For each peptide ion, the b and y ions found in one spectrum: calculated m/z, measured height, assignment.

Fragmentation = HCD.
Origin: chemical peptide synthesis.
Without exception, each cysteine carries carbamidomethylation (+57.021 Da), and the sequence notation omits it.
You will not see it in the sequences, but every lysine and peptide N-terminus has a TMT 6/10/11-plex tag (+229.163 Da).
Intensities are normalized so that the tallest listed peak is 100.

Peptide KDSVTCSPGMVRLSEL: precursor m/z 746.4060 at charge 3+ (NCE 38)
132.102	5	y1
294.218	10	b1(2+)
351.731	100	b2(2+)
395.247	47	b3(2+)
444.781	27	b4(2+)
495.305	26	b5(2+)
501.276	4	y9(2+)
575.321	31	b6(2+)
587.428	9	b1
617.362	6	y5
618.837	29	b7(2+)
695.874	39	b9(2+)
702.455	10	b2
716.430	8	y6
761.394	15	b10(2+)
789.487	8	b3
810.928	6	b11(2+)
847.471	4	y7
904.492	16	y8
989.603	5	b5
1001.545	44	y9
1088.577	16	y10
1248.608	12	y11
1349.655	9	y12
1448.724	3	y13
1535.756	5	y14

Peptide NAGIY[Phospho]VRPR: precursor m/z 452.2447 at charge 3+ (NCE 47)
175.119	47	y1
214.640	3	y3(2+)
264.174	7	y4(2+)
272.172	55	y2
344.213	69	b1
385.689	3	y5(2+)
415.250	57	b2
428.273	6	y3
442.231	1	y6(2+)
470.742	3	y7(2+)
472.272	100	b3
506.260	3	y8(2+)
527.341	5	y4
585.356	19	b4
770.371	4	y5
828.385	2	b5
883.455	1	y6
940.476	1	y7

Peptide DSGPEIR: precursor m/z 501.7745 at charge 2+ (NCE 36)
175.119	69	y1
288.203	100	y2
345.197	22	b1
432.229	10	b2
489.251	38	b3
514.298	3	y4
571.320	3	y5
586.303	9	b4
658.352	52	y6
715.346	100	b5
828.430	14	b6

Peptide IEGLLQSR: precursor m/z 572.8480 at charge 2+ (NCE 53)
175.119	52	y1
262.151	14	y2
343.254	35	b1
390.210	7	y3
472.297	48	b2
503.294	4	y4
529.318	100	b3
642.402	27	b4
673.399	10	y6
755.486	2	b5
802.442	3	y7

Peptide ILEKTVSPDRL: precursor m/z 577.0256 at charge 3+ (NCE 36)
288.203	100	y2
343.254	42	b1
456.338	8	b2
471.823	17	b4(2+)
522.347	33	b5(2+)
571.881	50	b6(2+)
572.848	17	y8(2+)
585.381	17	b3
587.315	17	y5
615.397	58	b7(2+)
637.369	17	y9(2+)
693.911	33	y10(2+)
721.437	67	b9(2+)

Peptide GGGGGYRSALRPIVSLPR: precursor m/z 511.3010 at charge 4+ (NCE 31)
175.119	19	y1
272.172	9	y2
385.256	7	y3
391.250	15	y7(2+)
401.235	5	b3
417.725	21	b7(2+)
421.237	100	b11(3+)
458.256	14	b4
461.241	4	b8(2+)
472.288	48	y4
491.283	8	b13(3+)
515.278	41	b5
524.305	8	b14(3+)
525.843	9	y9(2+)
547.990	6	y15(3+)
553.316	45	b15(3+)
561.361	15	y10(2+)
571.356	49	y5
586.004	3	y17(3+)
591.011	85	b16(3+)
604.877	73	y11(2+)
631.352	19	b11(2+)
678.341	12	b6
781.493	65	y7

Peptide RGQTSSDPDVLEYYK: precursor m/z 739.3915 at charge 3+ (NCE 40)
376.276	27	y1
380.219	3	b5(2+)
386.271	3	b1
423.735	4	b6(2+)
443.293	1	b2
481.249	100	b7(2+)
529.775	2	b8(2+)
539.339	28	y2
587.289	60	b9(2+)
636.823	7	b10(2+)
693.365	2	b11(2+)
702.402	24	y3
757.886	1	b12(2+)
831.445	18	y4
846.463	2	b6
961.490	30	b7
1043.597	2	y6
1158.624	1	y7
1173.570	21	b9
1255.677	4	y8
1272.638	2	b10

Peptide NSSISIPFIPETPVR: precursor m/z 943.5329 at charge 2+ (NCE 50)
175.119	61	y1
274.187	3	y2
344.213	58	b1
371.240	19	y3
431.245	54	b2
472.288	18	y4
518.277	100	b3
631.361	40	b4
698.383	7	y6
718.393	52	b5
811.467	1	y7
831.477	7	b6
1055.588	3	y9

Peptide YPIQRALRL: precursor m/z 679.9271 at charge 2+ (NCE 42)
132.102	3	y1
288.203	11	y2
393.234	100	b1
401.287	3	y3
435.288	4	y7(2+)
444.269	10	b5(2+)
472.324	11	y4
479.787	3	b6(2+)
483.814	10	y8(2+)
490.286	9	b2
536.329	4	b7(2+)
603.370	29	b3
614.380	19	b8(2+)
628.425	3	y5
731.429	11	b4
887.530	4	b5
966.621	25	y8

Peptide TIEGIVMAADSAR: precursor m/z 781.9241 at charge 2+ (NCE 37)
175.119	67	y1
246.156	6	y2
331.218	47	b1
333.188	100	y3
444.302	26	b2
448.215	6	y4
519.252	5	y5
573.345	28	b3
590.289	7	y6
630.366	37	b4
721.330	10	y7
743.450	52	b5
820.398	18	y8
842.518	49	b6
933.482	6	y9
973.559	21	b7
990.504	39	y10
1044.596	15	b8
1115.633	5	b9
1119.546	30	y11
1230.660	23	b10
1232.630	26	y12